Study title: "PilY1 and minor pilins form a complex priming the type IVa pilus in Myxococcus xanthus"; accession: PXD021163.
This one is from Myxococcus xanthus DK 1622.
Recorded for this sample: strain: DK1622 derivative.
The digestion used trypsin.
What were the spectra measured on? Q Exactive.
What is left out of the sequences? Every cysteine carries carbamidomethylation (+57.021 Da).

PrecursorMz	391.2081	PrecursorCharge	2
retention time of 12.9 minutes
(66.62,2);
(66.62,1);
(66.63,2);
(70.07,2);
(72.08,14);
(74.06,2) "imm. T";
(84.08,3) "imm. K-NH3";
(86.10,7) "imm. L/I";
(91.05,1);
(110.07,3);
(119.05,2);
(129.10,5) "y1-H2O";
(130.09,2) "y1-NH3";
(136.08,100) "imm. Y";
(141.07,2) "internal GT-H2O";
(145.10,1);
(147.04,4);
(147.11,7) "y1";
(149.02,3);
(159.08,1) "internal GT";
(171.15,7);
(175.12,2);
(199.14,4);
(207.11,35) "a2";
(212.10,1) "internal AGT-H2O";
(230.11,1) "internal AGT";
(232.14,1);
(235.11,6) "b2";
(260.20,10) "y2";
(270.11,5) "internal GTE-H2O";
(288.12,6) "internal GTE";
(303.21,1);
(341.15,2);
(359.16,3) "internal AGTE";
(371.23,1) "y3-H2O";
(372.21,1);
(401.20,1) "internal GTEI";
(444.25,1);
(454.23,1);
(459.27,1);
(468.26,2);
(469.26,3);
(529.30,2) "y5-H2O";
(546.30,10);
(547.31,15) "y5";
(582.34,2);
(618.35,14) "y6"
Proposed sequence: YAGTEIK, 98%
Modified residues: none
Chemical formula: C35H56N8O12
Protein's organism: Myxococcus xanthus
Precursor neutral mass: 780.402 Da
Stretches of unproven order: G3-E5